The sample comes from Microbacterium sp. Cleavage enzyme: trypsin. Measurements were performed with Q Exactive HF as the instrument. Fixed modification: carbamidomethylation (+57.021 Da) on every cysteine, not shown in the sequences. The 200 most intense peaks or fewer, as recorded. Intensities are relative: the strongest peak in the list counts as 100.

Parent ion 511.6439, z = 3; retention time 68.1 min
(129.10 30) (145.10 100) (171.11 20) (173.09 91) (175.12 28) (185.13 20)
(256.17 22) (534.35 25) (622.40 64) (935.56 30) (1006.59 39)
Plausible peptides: {"TAVAALAAELPLHKK": 0.90}
PTMs: none; Molecular formula: C70H121N19O19; Precursor mass error: +0.8 ppm; Matched intensity: 89%; Cleavages seen: 4 of 14; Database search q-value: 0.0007; Order not shown by the fragments: T1-A2, V3-L6, A8-L10, P11-K15
Annotation: 622.40 (y5); 935.56 (y8); 1006.59 (y9); 173.09 (b2); 129.10 (y1-H2O); 145.10 (a2); 171.11 (int(AV)); 185.13 (int(AL)); 256.17 (int(AAL))